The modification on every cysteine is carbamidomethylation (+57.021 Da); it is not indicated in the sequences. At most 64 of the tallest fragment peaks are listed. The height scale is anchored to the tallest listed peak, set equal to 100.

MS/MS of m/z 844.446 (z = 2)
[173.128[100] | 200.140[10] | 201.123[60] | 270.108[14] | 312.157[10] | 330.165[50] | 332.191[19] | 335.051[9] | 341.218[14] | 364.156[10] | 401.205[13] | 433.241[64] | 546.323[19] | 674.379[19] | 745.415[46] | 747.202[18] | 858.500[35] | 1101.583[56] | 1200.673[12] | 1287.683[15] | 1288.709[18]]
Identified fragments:
  332.191 y(3)
  433.241 y(4)
  546.323 y(5)
  674.379 y(6)
  745.415 y(7)
  858.500 y(8)
  1101.583 y(10)
  1287.683 y(12)
  201.123 b(2)
  330.165 b(3)
  401.205 b(4)
  312.157 b(3)-H2O
  173.128 a(2)
Rank 1: SLEASVNELAQITGQK, 0.99
Elemental formula: C71H122N20O27
Calculated monoisotopic mass: 1686.8788 Da
Matched intensity: 83%
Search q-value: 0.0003
Observed mass: 1686.877 Da

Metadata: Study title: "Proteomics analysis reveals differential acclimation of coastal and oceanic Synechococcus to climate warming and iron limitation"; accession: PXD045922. The sample: organism: Synechococcus sp; material: cells; medium: Aquil synthetic seawater. The digesting enzyme was trypsin. The peptides were measured on Q Exactive.